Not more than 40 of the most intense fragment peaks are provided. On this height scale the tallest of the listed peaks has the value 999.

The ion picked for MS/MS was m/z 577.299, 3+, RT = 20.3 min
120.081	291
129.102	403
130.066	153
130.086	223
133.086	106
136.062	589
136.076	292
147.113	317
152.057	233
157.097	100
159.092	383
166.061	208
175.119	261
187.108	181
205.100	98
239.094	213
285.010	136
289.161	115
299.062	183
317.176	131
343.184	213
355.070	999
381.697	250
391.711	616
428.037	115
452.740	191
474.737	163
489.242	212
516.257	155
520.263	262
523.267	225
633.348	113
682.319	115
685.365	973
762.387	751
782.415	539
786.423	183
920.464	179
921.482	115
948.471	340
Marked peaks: 175.119 [y1 +R]; 289.161 [y2 +N]; 489.242 [y4 +AE]; 685.365 [y6 +PV]; 343.184 [y6(2+)]; 782.415 [y7 +P]; 391.711 [y7(2+)]; 520.263 [b4]; 633.348 [b5 +L]; 317.176 [b5(2+)]; 762.387 [b6 +E]; 381.697 [b6(2+)]; 948.471 [b7 +W]; 474.737 [b7(2+)]; 523.267 [b8(2+) +P]; 159.092 [immonium W]
Proposed peptides: {"RPEHLEWPPVAENR": "99%"}
Calculated monoisotopic mass: 1728.8696 Da
Intensity explained: 49%
Bond coverage: 8 of 13
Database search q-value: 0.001
Taxon: Caulobacter vibrioides
Observed mass: 1728.875 Da
Stretches of unproven order: R1-H4, P9-V10, A11-E12

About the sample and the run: Sample source (organism): Caulobacter vibrioides NA1000. The sample: strain: NA1000; material: cells; genotype: wild type; time: exponential phase; medium: PYE; extract: SCX fraction, IMAC phosphopeptide enrichment. Cleaved with trypsin. Instrument and fragmentation method: Q Exactive, HCD.